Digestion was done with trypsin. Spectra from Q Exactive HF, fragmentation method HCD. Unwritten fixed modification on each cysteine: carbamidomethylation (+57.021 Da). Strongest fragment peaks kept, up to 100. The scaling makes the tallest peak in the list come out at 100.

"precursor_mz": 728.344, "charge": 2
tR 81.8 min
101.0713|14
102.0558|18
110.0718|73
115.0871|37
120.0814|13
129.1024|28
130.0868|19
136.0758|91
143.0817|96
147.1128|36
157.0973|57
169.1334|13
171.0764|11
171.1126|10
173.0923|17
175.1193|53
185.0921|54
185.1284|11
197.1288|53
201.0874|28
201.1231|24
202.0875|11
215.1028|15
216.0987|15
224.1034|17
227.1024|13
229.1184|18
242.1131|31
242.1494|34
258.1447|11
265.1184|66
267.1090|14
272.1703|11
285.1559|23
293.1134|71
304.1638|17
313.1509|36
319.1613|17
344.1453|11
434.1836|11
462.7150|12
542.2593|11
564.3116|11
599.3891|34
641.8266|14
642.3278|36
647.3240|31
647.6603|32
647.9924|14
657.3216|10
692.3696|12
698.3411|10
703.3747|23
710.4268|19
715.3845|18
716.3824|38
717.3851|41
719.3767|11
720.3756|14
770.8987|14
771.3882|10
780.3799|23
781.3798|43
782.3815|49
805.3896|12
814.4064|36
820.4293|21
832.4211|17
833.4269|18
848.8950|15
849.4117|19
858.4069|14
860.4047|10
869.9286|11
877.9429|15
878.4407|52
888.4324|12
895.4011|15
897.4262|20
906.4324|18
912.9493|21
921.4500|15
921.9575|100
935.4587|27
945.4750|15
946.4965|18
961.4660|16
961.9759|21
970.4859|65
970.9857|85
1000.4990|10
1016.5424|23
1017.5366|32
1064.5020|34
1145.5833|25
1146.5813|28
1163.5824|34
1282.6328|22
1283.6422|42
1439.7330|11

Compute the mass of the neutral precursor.
From (m/z − 1.00728) × 2 we get 1454.673 Da.

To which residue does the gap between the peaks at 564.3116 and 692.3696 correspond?
The interval measures 128.0580 and matches glutamine (Q), residue mass 128.0586.

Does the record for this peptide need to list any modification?
The answer is no.

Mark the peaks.
136.08 [immonium Y] | 293.11 [b2] | 265.12 [a2] | 175.12 [y1] | 1064.50 [y8] | 1163.58 [y9] | 935.46 [y7] | 820.43 [y6] | 102.06 [immonium E] | 304.16 [y2] | 101.07 [immonium Q] | 120.08 [immonium F] | 692.37 [y5] | 564.31 [y4]

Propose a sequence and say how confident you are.
YEVEDQQFIER (prob. 0.99)
Likely co-fragmented peptide: AAVPSGASTGVHEALELRDGDK, charge 3, m/z 727.37; its peaks: 143.08 [b2] | 147.11 [y1] | 242.15 [b3] | 319.16 [y3] | 703.37 [y6] | 832.42 [y7] | 1016.54 [y9] | 1145.58 [y10] | 1282.63 [y11]